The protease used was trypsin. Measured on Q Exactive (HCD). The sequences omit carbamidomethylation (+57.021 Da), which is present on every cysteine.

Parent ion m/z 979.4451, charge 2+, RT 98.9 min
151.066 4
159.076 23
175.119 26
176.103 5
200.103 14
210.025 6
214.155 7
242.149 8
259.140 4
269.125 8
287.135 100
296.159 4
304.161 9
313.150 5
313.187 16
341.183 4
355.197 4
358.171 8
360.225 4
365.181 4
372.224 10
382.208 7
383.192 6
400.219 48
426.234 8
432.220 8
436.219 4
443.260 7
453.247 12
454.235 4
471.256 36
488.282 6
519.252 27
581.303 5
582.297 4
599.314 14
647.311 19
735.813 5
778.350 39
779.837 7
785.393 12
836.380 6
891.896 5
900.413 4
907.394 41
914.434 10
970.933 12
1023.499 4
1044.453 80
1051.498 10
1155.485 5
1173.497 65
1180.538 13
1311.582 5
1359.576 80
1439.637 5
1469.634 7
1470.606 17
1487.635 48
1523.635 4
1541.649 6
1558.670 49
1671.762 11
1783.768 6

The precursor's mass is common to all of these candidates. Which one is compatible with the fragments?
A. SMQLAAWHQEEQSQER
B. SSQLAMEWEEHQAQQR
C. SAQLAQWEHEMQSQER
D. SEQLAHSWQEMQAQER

C, i.e. SAQLAQWEHEMQSQER.

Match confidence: near certain
Peak labels: 159.076 -> b2 | 175.119 -> y1 | 200.103 -> internal AQ | 214.155 -> internal QL-CO | 242.149 -> internal QL | 259.140 -> a3 | 269.125 -> b3-H2O | 287.135 -> b3 | 304.161 -> y2 | 313.187 -> internal AQL | 372.224 -> a4 | 382.208 -> b4-H2O | 383.192 -> b4-NH3 | 400.219 -> b4 | 432.220 -> y3 | 443.260 -> a5 | 453.247 -> b5-H2O | 471.256 -> b5 | 519.252 -> y4 | 581.303 -> b6-H2O | 599.314 -> b6 | 647.311 -> y5 | 735.813 -> y11-NH3²⁺ | 778.350 -> y6 | 779.837 -> y12²⁺ | 785.393 -> b7 | 836.380 -> y13²⁺ | 891.896 -> y14-NH3²⁺ | 900.413 -> y14²⁺ | 907.394 -> y7 | 914.434 -> b8 | 970.933 -> p-NH3²⁺ | 1023.499 -> a9 | 1044.453 -> y8 | 1051.498 -> b9 | 1155.485 -> y9-H2O | 1173.497 -> y9 | 1180.538 -> b10 | 1311.582 -> b11 | 1359.576 -> y10 | 1439.637 -> b12 | 1469.634 -> y11-H2O | 1470.606 -> y11-NH3 | 1487.635 -> y11 | 1541.649 -> y12-NH3 | 1558.670 -> y12 | 1671.762 -> y13 | 1783.768 -> b15